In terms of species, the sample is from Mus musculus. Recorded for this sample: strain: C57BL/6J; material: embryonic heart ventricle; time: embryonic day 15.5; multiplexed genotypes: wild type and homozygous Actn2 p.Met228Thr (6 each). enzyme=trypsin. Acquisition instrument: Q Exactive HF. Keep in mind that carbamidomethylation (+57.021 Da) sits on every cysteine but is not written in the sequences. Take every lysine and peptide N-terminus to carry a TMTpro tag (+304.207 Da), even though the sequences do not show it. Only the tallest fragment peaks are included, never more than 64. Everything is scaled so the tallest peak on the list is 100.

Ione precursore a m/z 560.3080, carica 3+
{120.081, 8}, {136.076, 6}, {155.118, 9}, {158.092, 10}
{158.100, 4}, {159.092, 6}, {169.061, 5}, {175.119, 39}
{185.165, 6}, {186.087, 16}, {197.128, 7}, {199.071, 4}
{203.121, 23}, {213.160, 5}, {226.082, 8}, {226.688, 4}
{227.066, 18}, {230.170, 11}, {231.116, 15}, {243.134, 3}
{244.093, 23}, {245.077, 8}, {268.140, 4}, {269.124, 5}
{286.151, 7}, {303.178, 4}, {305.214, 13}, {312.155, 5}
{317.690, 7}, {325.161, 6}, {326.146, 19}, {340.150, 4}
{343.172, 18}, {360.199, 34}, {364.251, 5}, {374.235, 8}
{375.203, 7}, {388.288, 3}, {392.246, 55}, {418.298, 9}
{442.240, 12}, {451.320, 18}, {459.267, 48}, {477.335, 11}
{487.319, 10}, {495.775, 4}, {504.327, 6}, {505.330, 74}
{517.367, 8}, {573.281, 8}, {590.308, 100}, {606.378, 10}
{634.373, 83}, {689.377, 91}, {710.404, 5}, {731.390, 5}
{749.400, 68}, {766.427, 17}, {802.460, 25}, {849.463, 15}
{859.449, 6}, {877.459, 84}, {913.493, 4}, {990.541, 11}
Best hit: SLEDQLVMVGQR
How sure: 99%
Modifications: only the fixed ones; Formula: C65[13C]7H124N18[15N]2O23S; Calculated monoisotopic mass: 1677.9044 Da; Protein: Myosin-binding protein C, cardiac-type (Mybpc3, O70468); Residues: 455-466; Taxon: Mus musculus; Order not fixed by the main ion series: none
Ion assignments: 175.119 -> y1, 303.178 -> y2, 360.199 -> y3, 459.267 -> y4, 590.308 -> y5, 689.377 -> y6, 802.460 -> y7, 392.246 -> b1, 505.330 -> b2, 634.373 -> b3, 749.400 -> b4, 877.459 -> b5, 990.541 -> b6, 158.092 -> y1-NH3, 286.151 -> y2-NH3, 343.172 -> y3-NH3, 442.240 -> y4-NH3, 573.281 -> y5-NH3, 913.493 -> y8-NH3, 487.319 -> b2-H2O, 731.390 -> b4-H2O, 859.449 -> b5-H2O, 364.251 -> a1, 477.335 -> a2, 606.378 -> a3, 849.463 -> a5, 185.165 -> internal LV-CO, 186.087 -> internal GQ, 203.121 -> internal VM-CO, 213.160 -> internal LV, 227.066 -> internal ED-H2O, 231.116 -> internal VM, 243.134 -> internal LE, 244.093 -> internal DQ, 245.077 -> internal ED, 305.214 -> intact tag